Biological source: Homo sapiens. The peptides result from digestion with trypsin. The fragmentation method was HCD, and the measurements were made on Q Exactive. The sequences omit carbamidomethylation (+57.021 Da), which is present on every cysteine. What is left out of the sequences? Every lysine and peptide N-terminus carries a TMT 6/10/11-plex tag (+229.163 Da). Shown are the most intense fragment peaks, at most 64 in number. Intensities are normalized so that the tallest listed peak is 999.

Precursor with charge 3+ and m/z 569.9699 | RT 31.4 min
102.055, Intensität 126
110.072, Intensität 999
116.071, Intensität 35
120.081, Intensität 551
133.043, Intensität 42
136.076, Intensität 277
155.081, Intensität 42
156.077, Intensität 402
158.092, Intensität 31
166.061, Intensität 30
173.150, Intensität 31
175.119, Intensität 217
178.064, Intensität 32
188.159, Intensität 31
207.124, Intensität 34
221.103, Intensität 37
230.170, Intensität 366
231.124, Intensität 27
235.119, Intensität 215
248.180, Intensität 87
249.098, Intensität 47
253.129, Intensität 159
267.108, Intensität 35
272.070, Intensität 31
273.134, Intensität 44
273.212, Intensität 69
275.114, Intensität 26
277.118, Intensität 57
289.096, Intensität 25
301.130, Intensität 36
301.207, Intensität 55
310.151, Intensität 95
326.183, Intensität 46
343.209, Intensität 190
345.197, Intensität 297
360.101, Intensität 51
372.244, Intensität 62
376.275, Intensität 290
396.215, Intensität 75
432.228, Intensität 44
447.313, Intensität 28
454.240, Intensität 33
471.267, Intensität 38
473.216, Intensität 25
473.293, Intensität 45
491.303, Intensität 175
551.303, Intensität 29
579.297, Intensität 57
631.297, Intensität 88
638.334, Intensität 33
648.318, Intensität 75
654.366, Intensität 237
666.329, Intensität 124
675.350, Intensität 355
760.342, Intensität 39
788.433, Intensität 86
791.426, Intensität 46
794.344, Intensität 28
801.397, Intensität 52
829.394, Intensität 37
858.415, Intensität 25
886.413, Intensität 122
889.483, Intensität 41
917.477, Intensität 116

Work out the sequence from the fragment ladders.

With a charge of 3+, the precursor at m/z 569.9699 amounts to 1706.888 Da as a neutral molecule.

y series, read from the C-terminus, starting from water plus a proton (19.018):
y1 376.275: +357.257 = K(+229.16)
y2 491.303: +115.028 = D
y3 654.366: +163.063 = Y
y4 791.426: +137.060 = H
From the last y ion up to MH+: 916.47 = residues not identified by this step

Reading from the N-terminal end, the b series starts at a proton (1.007):
b1 301.207: +300.200 = A with the terminal +229.16
b2 372.244: +71.037 = A
b3 473.293: +101.049 = T
b5 675.350: +202.057 = possibly D + S
b6 788.433: +113.083 = L/I
b7 917.477: +129.044 = E

Partial sequence: AAT[202.057]LEHYDK. Any L could be I.

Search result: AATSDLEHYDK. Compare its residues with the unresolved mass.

202.057 Da is SD, whose residues add up to 202.059.
Whole peptide: calculated 1706.888 Da, measured 1706.888.

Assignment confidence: 99%
Fragment annotation: {"Imm-H": 110.072, "cleaved tag": 230.170, "b5": 675.350, "y1": 376.275, "Imm-Y": 136.076, "y3": 654.366, "y2": 491.303, "Imm-E": 102.055, "b7": 917.477, "b6": 788.433, "y4++": 396.215, "a1": 273.212, "b2": 372.244, "b1": 301.207, "y4": 791.426, "b3": 473.293, "a7": 889.483}